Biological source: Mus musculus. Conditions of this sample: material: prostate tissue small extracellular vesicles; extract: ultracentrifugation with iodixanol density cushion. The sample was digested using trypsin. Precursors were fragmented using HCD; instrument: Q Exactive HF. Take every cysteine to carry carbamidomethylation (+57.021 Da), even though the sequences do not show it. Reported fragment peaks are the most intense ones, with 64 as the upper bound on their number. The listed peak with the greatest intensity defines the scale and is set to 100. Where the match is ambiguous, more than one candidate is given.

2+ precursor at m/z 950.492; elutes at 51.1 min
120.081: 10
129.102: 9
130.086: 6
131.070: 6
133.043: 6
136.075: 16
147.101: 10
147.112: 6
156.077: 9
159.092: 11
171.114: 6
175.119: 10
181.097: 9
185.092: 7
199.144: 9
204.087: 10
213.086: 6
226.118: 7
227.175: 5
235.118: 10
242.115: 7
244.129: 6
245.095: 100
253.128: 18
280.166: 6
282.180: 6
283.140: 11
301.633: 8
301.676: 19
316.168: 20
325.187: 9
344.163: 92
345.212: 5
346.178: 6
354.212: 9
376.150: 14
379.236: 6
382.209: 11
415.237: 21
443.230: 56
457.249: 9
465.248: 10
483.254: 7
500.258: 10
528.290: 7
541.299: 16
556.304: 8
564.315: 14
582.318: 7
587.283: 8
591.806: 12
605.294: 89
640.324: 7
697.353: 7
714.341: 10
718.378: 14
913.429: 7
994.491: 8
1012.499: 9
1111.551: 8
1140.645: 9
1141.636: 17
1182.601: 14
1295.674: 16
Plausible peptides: {"GPQVTVDSEVVALPM(+15.99)VVGS": "80%", "GPQVTVDSEVVALP(+15.99)MVVGS": "20%"}
Protein: Mucin-2 (Fcgbpl1, E9PVG8)
Residues: 2100-2118
Precursor neutral mass: 1898.969 Da
Fragment matches for the first candidate:
120.081: 10 n/a
129.102: 9 n/a
130.086: 6 n/a
131.070: 6 n/a
133.043: 6 n/a
136.075: 16 n/a
147.101: 10 n/a
147.112: 6 n/a
156.077: 9 n/a
159.092: 11 n/a
171.114: 6 n/a
175.119: 10 n/a
181.097: 9 n/a
185.092: 7 n/a
199.144: 9 n/a
204.087: 10 n/a
213.086: 6 n/a
226.118: 7 n/a
227.175: 5 n/a
235.118: 10 n/a
242.115: 7 n/a
244.129: 6 y3-H2O
245.095: 100 n/a
253.128: 18 n/a
280.166: 6 n/a
282.180: 6 internal ALP
283.140: 11 b3
301.633: 8 n/a
301.676: 19 n/a
316.168: 20 n/a
325.187: 9 internal PQV
344.163: 92 internal PM(+15.99)V
345.212: 5 n/a
346.178: 6 internal M(+15.99)VV
354.212: 9 a4
376.150: 14 n/a
379.236: 6 n/a
382.209: 11 b4
415.237: 21 n/a
443.230: 56 internal PM(+15.99)VV
457.249: 9 internal LPM(+15.99)V
465.248: 10 b5-H2O
483.254: 7 b5
500.258: 10 n/a
528.290: 7 n/a
541.299: 16 y6-CH4SO
556.304: 8 n/a
564.315: 14 b6-H2O
582.318: 7 b6
587.283: 8 y6-H2O
591.806: 12 n/a
605.294: 89 y6
640.324: 7 n/a
697.353: 7 b7
714.341: 10 n/a
718.378: 14 y7
913.429: 7 b9
994.491: 8 b10-H2O
1012.499: 9 b10
1111.551: 8 b11
1140.645: 9 n/a
1141.636: 17 n/a
1182.601: 14 b12
1295.674: 16 b13